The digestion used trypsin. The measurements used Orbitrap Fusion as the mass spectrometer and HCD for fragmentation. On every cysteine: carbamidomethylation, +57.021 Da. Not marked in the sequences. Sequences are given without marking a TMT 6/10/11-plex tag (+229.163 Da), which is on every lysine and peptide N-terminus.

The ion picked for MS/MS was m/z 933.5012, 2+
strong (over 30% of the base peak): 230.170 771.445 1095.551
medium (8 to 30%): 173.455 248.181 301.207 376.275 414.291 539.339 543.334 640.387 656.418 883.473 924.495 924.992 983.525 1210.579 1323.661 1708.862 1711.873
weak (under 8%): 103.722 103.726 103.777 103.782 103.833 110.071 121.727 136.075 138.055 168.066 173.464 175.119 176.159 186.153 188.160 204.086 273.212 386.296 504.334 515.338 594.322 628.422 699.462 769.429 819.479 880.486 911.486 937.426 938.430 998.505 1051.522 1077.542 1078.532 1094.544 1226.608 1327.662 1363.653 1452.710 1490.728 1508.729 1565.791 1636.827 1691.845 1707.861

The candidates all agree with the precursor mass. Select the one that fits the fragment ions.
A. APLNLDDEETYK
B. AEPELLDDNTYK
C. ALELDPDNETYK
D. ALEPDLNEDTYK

The peptide is ALELDPDNETYK (C). Matched b and y ion counts: 9 for A, 9 for B, 20 for C and 13 for D.

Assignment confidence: confident, 99%
Ion assignments: 136.08 (imm Y) | 230.17 (intact tag) | 273.21 (a1) | 301.21 (b1) | 376.28 (y1) | 386.30 (a2) | 414.29 (b2) | 515.34 (a3) | 539.34 (y2) | 543.33 (b3) | 628.42 (a4) | 640.39 (y3) | 656.42 (b4) | 769.43 (y4) | 771.45 (b5) | 883.47 (y5) | 924.50 (precursor-H2O(2+)) | 924.99 (precursor-NH3(2+)) | 983.53 (b7) | 998.51 (y6) | 1077.54 (y7-H2O) | 1078.53 (y7-NH3) | 1095.55 (y7) | 1210.58 (y8) | 1226.61 (b9) | 1323.66 (y9) | 1327.66 (b10) | 1452.71 (y10) | 1490.73 (b11) | 1565.79 (y11)